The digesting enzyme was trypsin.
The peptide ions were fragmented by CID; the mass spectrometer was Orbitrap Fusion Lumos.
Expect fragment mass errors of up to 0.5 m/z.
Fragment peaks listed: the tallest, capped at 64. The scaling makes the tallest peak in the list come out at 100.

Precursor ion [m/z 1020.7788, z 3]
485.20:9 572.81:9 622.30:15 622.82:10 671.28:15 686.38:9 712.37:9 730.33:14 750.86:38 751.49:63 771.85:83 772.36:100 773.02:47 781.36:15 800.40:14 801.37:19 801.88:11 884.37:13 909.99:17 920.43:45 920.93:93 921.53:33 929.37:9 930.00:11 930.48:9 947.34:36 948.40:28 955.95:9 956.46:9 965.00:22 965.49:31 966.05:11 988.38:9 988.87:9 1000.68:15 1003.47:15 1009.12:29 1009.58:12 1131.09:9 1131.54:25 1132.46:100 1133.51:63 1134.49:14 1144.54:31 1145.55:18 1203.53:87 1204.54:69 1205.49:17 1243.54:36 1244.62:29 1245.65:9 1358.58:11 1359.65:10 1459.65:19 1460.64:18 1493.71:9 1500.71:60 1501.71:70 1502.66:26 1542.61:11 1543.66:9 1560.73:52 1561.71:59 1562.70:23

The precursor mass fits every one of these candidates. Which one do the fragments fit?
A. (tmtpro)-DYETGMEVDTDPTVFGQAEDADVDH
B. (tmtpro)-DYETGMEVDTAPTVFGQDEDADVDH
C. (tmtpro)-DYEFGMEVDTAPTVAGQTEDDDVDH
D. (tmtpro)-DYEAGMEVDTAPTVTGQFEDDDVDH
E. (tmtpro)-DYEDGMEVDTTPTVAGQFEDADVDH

Answer: E
Matched ions (b and y): 9 for A, 6 for B, 3 for C, 2 for D and 16 for E.

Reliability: confident, 99%
What each peak is:
  485.20 y4
  671.28 y6
  712.37 b3
  750.86 y14++
  800.40 y7
  801.37 y15++
  884.37 b5
  920.43 b14-H2O++
  929.37 y8-H2O or b14++
  947.34 y8
  948.40 y8 13C
  955.95 b15-H2O++
  965.00 b15++
  1131.09 b18++
  1132.46 y10
  1133.51 y10 13C
  1144.54 b7
  1145.55 b7 13C
  1203.53 y11
  1204.54 y11 13C
  1243.54 b8
  1244.62 b8 13C
  1358.58 b9
  1359.65 b9 13C
  1459.65 b10
  1460.64 b10 13C
  1500.71 y14
  1542.61 b11-H2O
  1543.66 b11-H2O 13C
  1560.73 b11
  1561.71 b11 13C